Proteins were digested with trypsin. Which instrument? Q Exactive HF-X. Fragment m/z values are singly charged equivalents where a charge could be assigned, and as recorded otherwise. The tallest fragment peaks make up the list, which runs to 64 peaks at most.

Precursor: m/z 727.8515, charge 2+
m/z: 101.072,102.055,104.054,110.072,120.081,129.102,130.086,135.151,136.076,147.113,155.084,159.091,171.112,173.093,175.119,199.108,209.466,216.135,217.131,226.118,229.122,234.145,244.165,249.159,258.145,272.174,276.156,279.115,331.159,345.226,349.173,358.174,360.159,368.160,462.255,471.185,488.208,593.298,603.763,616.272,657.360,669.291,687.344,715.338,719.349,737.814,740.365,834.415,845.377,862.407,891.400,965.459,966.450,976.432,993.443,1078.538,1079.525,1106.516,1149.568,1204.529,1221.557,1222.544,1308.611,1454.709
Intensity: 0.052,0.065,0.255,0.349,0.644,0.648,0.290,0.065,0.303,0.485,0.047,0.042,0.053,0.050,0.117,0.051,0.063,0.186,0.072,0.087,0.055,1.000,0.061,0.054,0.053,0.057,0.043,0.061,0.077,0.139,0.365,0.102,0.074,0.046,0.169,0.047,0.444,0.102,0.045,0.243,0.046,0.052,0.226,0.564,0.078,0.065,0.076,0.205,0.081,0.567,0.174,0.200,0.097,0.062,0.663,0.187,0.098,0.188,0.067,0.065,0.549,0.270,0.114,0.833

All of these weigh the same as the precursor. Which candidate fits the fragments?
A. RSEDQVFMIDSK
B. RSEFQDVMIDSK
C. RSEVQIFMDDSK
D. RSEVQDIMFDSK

A = RSEDQVFMIDSK. Count of matched b and y ions: 13 for A, 10 for B, 6 for C and 9 for D.

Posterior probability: 0.99
Assignments: imm(Q) 101.072; imm(E) 102.055; imm(M) 104.054; imm(F) 120.081; y1-H2O 129.102; y1-NH3 130.086; y1 147.113; y2-H2O 216.135; y2 234.145; FM internal 279.115; y3-H2O 331.159; y3 349.173; b6^2 358.174; MID internal 360.159; y4 462.255; b4-NH3 471.185; b4 488.208; y5 593.298; b5 616.272; a6 687.344; b6 715.338; y6 740.365; a7 834.415; b7-NH3 845.377; b7 862.407; a8 965.459; b8 993.443; b10-NH3 1204.529; b10 1221.557